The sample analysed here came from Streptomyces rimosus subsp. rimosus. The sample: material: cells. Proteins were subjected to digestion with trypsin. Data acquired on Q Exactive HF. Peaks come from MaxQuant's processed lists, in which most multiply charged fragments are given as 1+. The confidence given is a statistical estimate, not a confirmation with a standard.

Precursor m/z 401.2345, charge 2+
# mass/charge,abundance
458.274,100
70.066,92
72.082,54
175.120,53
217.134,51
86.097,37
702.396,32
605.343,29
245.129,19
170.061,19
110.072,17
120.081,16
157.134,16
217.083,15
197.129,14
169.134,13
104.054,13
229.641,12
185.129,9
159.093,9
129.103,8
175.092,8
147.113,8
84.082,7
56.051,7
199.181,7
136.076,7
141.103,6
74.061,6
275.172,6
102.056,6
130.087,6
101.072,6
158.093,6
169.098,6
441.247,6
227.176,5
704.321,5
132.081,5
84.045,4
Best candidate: VPFPSVR (0.98)
Modifications: none; Elemental formula: C38H60N10O9; Monoisotopic mass: 800.4545 Da; Mass error: -0.0 ppm; Bond coverage: 5 of 6; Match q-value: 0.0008; Protein: Virulence protein (SRIMR7_38380, A0ABY3ZCX4); Residues: 42-48; Measured neutral mass: 800.454 Da; Residues the ladder does not order: S5-V6
Assignments: [(70.066, "imm. P"), (72.082, "imm. V"), (120.081, "imm. F"), (158.093, "y1-NH3"), (169.134, "a2"), (175.120, "y1"), (197.129, "b2"), (217.134, "PF-CO internal"), (229.641, "y4 2+"), (245.129, "PF internal"), (441.247, "b4"), (458.274, "y4"), (605.343, "y5"), (702.396, "y6")]